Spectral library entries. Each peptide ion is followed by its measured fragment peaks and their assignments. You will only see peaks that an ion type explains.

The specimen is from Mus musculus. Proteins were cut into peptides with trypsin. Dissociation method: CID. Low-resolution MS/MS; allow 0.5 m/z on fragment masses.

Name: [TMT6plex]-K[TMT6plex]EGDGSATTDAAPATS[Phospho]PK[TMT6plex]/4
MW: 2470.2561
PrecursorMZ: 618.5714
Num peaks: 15
237.21 2 y2^2
371.26 3 y4^2
455.33 59 y2-18 or y6^2
473.31 14 y2
474.40 2 y2 M+1
490.82 3 y7^2
594.14 24 precursor-98^4
640.28 2 y3
710.96 2 b10^2
746.45 8 b11^2
782.00 100 b12^2
865.99 8 b14^2
909.32 9 y6
910.51 2 y6 M+1
950.98 3 b16-98^2
Probability: 0.95

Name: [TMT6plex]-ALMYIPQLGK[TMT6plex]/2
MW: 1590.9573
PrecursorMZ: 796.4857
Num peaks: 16
301.15 6 b1
376.20 6 y1
414.23 11 b2
433.19 9 y2
529.10 6 y3-17
545.17 22 b3
546.17 7 y3
674.40 5 y4
708.18 37 b4
709.02 6 b4 M+1
771.26 100 y5
772.36 12 y5 M+1
787.37 52 precursor-18^2
821.41 77 b5
884.29 14 y6
1047.43 21 y7
Probability: 0.99

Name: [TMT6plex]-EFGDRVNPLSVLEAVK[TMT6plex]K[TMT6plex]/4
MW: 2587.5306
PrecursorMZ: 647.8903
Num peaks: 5
376.34 98 y1
452.36 100 y4^2
524.34 69 b7^2
771.32 71 y10^2
843.42 80 b13^2
Probability: 0.98